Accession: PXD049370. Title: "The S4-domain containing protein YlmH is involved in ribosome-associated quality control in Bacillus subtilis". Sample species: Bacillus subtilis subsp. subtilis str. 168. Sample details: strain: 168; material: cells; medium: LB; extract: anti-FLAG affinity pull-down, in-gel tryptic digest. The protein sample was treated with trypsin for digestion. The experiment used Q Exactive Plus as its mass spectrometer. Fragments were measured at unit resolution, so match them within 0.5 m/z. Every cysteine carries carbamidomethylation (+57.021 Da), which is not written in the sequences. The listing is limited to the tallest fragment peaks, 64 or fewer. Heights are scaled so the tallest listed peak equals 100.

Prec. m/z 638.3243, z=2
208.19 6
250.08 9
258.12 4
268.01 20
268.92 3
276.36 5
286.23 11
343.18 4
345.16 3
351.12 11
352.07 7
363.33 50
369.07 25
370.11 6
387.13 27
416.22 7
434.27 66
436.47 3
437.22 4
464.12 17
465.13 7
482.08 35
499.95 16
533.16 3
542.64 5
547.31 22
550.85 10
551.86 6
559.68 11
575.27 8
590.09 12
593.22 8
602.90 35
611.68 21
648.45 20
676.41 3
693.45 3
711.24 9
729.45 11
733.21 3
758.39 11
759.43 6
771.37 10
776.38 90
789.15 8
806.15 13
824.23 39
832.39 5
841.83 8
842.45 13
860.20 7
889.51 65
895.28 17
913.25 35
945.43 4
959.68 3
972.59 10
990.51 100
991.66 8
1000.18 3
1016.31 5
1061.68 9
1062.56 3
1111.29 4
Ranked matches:
1. [Acetyl]-DQTLQTIASEK	0.80
Peak labels: y3 = 363.33, y4 = 434.27, y5 = 547.31, y6 = 648.45, y7 = 776.38, y8 = 889.51, y9 = 990.51, b2 = 286.23, b3 = 387.13, b6 = 729.45, b7 = 842.45, y3-H2O = 345.16, y4-H2O = 416.22, y7-H2O = 758.39, y10-H2O²⁺ = 550.85, b2-H2O = 268.01, b3-H2O = 369.07, y9-H2O or a9 = 972.59, y9+i = 991.66